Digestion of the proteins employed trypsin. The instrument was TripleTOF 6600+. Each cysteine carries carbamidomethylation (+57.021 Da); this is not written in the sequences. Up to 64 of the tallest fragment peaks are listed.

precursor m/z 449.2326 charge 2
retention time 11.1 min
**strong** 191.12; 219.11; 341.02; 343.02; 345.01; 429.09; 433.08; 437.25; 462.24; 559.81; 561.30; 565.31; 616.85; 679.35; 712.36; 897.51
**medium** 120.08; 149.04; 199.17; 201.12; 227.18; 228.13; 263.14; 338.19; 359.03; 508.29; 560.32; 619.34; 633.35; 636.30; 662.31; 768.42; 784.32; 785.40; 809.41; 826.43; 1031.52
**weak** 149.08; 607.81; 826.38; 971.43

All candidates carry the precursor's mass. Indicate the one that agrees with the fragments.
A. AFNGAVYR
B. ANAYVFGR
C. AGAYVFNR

Option: A; peptide: AFNGAVYR. Matched fragment ions of the b and y series: 7 for A, 1 for B and 2 for C.

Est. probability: 99%
Matched peaks:
- a(2)+, 191.12
- b(2)+, 219.11
- y(2)+, 338.19
- y(3)+, 437.25
- y(4)+, 508.29
- y(5)+, 565.31
- y(6)+, 679.35
- y(7)-NH3+, 809.41
- y(7)+, 826.43